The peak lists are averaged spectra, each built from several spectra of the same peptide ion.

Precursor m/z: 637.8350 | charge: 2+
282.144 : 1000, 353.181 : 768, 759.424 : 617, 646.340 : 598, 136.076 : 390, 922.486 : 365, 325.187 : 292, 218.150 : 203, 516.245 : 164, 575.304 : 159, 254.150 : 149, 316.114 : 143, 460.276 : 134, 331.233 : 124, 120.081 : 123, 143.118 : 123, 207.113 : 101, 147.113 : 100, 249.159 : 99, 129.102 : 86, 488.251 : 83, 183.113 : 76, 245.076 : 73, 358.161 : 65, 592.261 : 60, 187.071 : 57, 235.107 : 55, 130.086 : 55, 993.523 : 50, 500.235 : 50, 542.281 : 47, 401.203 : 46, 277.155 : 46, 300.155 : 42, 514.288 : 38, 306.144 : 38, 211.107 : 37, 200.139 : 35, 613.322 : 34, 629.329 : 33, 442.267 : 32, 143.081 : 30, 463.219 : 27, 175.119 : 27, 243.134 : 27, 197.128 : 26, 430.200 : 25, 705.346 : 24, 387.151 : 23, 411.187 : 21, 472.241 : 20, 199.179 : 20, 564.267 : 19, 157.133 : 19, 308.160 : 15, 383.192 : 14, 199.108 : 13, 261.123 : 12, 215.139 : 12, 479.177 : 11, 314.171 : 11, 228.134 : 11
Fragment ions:
147.113	y1 +K
218.150	y2 +A
331.233	y3 +I
460.276	y4 +E
575.304	y5 +D
646.340	y6 +A
759.424	y7 +L
922.486	y8 +Y
993.523	y9 +A
211.107	b2 +Q(pyro)V
282.144	b3 +A
353.181	b4 +A
516.245	b5 +Y
629.329	b6 +L
129.102	y1-H2O
130.086	y1-NH3
200.139	y2-H2O
442.267	y4-H2O
183.113	a2
254.150	a3
325.187	a4
488.251	a5
143.081	internal AA
187.071	internal AD
207.113	internal AY-CO
215.139	internal EI-CO
235.107	internal AY
243.134	internal EI
245.076	internal DE
249.159	internal YL-CO
277.155	internal YL
300.155	internal LAD
306.144	internal AAY
314.171	internal EIA
316.114	internal ADE
358.161	internal DEI
463.219	internal YLAD
136.076	Y immonium
Sequence: Q(pyro)VAAYLADEIAK (99%)
Molecular formula: C58H91N13O19 | Residues the ladder does not order: Q1-V2

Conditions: Sample species: Escherichia coli. Fragmentation was done with HCD.